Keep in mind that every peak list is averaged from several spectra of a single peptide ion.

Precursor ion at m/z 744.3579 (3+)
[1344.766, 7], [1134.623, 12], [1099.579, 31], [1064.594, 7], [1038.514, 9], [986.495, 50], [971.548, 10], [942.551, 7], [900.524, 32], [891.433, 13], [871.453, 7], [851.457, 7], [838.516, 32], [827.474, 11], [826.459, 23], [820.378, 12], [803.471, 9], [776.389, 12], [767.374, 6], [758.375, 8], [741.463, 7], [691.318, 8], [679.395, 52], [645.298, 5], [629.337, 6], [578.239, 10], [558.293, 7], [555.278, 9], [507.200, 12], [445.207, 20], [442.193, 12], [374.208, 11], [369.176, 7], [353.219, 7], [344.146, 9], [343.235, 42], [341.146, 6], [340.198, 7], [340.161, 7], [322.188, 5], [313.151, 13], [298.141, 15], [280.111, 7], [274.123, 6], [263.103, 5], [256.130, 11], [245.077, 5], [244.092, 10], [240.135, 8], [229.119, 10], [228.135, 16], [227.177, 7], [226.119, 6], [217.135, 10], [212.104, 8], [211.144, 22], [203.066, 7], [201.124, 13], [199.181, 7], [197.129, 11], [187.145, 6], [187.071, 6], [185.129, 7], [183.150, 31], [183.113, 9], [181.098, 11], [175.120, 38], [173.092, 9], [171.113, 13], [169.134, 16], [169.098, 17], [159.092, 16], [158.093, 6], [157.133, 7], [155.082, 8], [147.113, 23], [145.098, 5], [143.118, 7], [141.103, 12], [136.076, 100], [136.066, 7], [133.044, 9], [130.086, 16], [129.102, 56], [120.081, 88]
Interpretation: SDYPNQVNN[+0.9840]VLC[+57.0215]FPFIFR (prob. 0.30) or SDYPNQVN[+0.9840]NVLC[+57.0215]FPFIFR (prob. 0.30) or SDYPN[+0.9840]QVNNVLC[+57.0215]FPFIFR (prob. 0.25)
Same sequence; the site is what is uncertain.
Matched peaks for the first candidate: 120.081 [imm(F)], 133.044 [imm(C(cam))], 136.076 [imm(Y)], 158.093 [y1-NH3], 175.120 [y1], 203.066 [b2], 322.188 [y2], 340.161 [int. PNQ], 340.198 [y5^2+], 679.395 [y5], 826.459 [y6], 827.474 [y6 isotope], 986.495 [y7], 1099.579 [y8]

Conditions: Sample organism: Escherichia coli. Fragmented using HCD.